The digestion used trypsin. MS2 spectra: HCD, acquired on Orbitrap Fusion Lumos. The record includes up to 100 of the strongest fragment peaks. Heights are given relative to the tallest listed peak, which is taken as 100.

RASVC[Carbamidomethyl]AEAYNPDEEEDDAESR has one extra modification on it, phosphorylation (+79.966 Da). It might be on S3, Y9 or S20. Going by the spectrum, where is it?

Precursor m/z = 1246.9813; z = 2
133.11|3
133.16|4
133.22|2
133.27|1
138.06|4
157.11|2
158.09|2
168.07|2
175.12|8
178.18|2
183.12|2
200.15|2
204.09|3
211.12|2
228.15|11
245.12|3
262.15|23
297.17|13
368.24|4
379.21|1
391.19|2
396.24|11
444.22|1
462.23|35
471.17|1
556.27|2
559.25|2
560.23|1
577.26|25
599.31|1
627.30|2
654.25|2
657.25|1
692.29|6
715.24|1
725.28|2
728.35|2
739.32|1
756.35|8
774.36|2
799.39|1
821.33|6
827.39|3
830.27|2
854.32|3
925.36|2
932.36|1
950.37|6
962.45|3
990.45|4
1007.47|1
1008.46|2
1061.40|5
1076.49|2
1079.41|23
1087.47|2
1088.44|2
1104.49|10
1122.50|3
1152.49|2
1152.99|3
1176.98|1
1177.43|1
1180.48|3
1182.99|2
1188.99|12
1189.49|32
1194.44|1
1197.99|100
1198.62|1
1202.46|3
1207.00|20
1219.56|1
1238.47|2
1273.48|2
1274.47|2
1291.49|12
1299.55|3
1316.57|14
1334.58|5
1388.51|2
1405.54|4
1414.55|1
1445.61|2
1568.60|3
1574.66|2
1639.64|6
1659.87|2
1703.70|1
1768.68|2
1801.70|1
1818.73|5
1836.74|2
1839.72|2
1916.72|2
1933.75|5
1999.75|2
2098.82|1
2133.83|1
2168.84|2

The site of modification is S3; the peptide is RAS[Phospho]VC[Carbamidomethyl]AEAYNPDEEEDDAESR. The fragment evidence, b7 at 854.32, y13 at 1568.60 and y14 at 1639.64, agrees with S3 but not with Y9. Supporting ion data: y2 at 262.15, y4 at 462.23 and y5 at 577.26. Fit: S3, not S20.

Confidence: 0.99
Ion assignments: 1197.99 is p-H3PO4++, 462.23 is y4, 577.26 is y5, 262.15 is y2, 1079.41 is y9, 1316.57 is b12-H3PO4, 297.17 is b3-H3PO4, 1291.49 is y11, 228.15 is b2, 396.24 is b4-H3PO4, 1104.49 is b10-H3PO4, 175.12 is y1, 756.35 is b7-H3PO4, 692.29 is y6, 1639.64 is y14, 821.33 is y7, 950.37 is y8, 1061.40 is y9-H2O, 1933.75 is b17-H3PO4, 1818.73 is b16-H3PO4, 1405.54 is y12, 990.45 is b9-H3PO4, 245.12 is y2-NH3, 854.32 is b7, 1202.46 is b10, 1568.60 is y13, 827.39 is b8-H3PO4, 1388.51 is y12-NH3, 1445.61 is b13-H3PO4, 1274.47 is y11-NH3, 200.15 is a2, 1999.75 is y17, 157.11 is y1-H2O, 1839.72 is y16, 627.30 is b6-H3PO4, 556.27 is b5-H3PO4, 158.09 is y1-NH3, 925.36 is b8, 654.25 is b5, 1574.66 is b14-H3PO4, 1238.47 is p-NH3++, 211.12 is b2-NH3, 725.28 is b6, 559.25 is y5-H2O, 1273.48 is y11-H2O, 1916.72 is b16, 1768.68 is y15, 391.19 is y3, 1414.55 is b12, 1703.70 is b15-H3PO4, 444.22 is y4-H2O, 2133.83 is b19-H3PO4, 1194.44 is y10, 932.36 is y8-H2O, 560.23 is y5-NH3, 471.17 is internal PDEE, 2098.82 is y18, 715.24 is internal PDEEED